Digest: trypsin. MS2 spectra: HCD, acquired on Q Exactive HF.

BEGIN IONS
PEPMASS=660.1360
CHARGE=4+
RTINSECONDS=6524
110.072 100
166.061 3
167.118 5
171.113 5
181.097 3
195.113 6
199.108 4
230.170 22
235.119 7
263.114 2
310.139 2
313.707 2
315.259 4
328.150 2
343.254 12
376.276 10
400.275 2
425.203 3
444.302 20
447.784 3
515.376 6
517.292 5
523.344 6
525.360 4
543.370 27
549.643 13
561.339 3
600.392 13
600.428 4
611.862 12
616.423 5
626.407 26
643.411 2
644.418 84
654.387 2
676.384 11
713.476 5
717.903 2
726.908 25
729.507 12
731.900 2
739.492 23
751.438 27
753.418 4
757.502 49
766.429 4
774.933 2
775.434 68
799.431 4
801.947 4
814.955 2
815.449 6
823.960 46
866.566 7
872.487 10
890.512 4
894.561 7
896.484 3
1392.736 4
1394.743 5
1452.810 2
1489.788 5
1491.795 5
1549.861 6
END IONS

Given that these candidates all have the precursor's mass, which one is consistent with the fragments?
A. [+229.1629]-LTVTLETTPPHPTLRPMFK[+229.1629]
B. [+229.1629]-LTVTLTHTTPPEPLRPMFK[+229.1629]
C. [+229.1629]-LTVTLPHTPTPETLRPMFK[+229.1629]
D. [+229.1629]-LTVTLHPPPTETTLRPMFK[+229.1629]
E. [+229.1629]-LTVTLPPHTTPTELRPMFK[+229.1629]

D, i.e. [+229.1629]-LTVTLHPPPTETTLRPMFK[+229.1629]. b and y ions matched: 15 for A, 9 for B, 12 for C, 22 for D and 12 for E.

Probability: 99%
Peak labels:
110.072	immonium H
644.418	b4
775.434	y11++
757.502	b5
823.960	y12++
543.370	b3
751.438	y4
626.407	b4-H2O
726.908	y10++
739.492	b5-H2O
230.170	intact tag
444.302	b2
549.643	y12+++
611.862	y8++
343.254	b1
729.507	a5
676.384	y9++
376.276	y1
872.487	y13++
866.566	a6
235.119	internal-HP
894.561	b6
815.449	y12-NH3++
195.113	internal-PP
1549.861	y11
515.376	a3
523.344	y2
167.118	internal-PP-CO
616.423	a4
517.292	y11+++
171.113	internal-PT-CO
315.259	a1
525.360	b3-H2O
890.512	y5-NH3
766.429	y11-H2O++
199.108	internal-PT
561.339	y7++
447.784	b6++
181.097	internal-PT-H2O
425.203	internal-PPTE
814.955	y12-H2O++
310.139	internal-PTE-H2O
328.150	internal-PTE
717.903	y10-H2O++
654.387	y3
1452.810	y10